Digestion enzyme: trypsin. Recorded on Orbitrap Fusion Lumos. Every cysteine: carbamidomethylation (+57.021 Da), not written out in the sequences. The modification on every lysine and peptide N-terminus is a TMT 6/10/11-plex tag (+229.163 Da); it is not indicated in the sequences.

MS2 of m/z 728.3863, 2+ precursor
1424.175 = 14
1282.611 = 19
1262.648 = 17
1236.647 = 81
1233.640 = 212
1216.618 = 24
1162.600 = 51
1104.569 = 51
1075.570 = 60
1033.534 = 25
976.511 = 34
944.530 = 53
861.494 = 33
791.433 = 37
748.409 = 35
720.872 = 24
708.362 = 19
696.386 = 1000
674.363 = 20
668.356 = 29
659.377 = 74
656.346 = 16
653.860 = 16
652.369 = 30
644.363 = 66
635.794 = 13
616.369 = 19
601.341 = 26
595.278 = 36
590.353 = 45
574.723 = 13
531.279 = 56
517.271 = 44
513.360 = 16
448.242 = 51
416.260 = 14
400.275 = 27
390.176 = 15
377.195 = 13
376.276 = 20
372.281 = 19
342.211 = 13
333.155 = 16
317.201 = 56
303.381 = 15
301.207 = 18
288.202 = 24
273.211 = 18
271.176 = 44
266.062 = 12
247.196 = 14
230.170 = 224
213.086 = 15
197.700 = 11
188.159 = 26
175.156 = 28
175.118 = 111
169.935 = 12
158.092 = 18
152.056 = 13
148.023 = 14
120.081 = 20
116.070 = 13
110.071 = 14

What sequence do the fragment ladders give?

With a charge of 2+, the precursor at m/z 728.3863 amounts to 1454.758 Da as a neutral molecule.

From the C-terminus, the y series, with water plus one proton (19.018) as its origin:
y1 175.118: +156.100 = R
y2 288.202: +113.084 = L/I
y(n) 416.260: +128.058 = tentatively Q, or A + G, order unknown
y(n) 601.341: +185.081 = tentatively A + N, or G + Q, order unknown
y(n) 748.409: +147.068 = F
y(n) 861.494: +113.085 = L/I
MH+ minus the last y ion: 594.27 = a gap that this step does not resolve

The b series goes from the N-terminus, and its starting value is a proton (1.007):
b1 317.201: +316.194 = S with the terminal +229.16
b2 448.242: +131.041 = M
b3 595.278: +147.036 = M(+15.99)
b4 708.362: +113.084 = L/I

The steps fix SMM[+15.9949]LF[185.081 Da][128.058 Da]LR, where a mass stands for residues that they leave open. L = Leu or Ile.

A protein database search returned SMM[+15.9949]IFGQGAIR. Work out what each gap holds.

GQ accounts for the 185.081 gap (calc. 185.080).
GA accounts for the 128.058 gap (calc. 128.059).
Total: 1454.758 Da calculated, 1454.758 Da from the precursor.

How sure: 98%
Matched peaks:
| m/z | ion |
|---|---|
| 175.118 | y1 |
| 288.202 | y2 |
| 416.260 | y4 |
| 601.341 | y6 |
| 748.409 | y7 |
| 861.494 | y8 |
| 317.201 | b1 |
| 448.242 | b2 |
| 595.278 | b3 |
| 708.362 | b4 |
| 158.092 | y1-NH3 |
| 271.176 | y2-NH3 |
| 342.211 | y3-NH3 |
| 944.530 | y9-CH4SO |
| 1075.570 | y10-CH4SO |
| 531.279 | b3-CH4SO |
| 644.363 | b4-CH4SO |
| 791.433 | b5-CH4SO |
| 976.511 | b7-CH4SO |
| 1033.534 | b8-CH4SO |
| 1104.569 | b9-CH4SO |
| 696.386 | p-CH4SO++ |
| 120.081 | Imm-F |
| 230.170 | tag ion |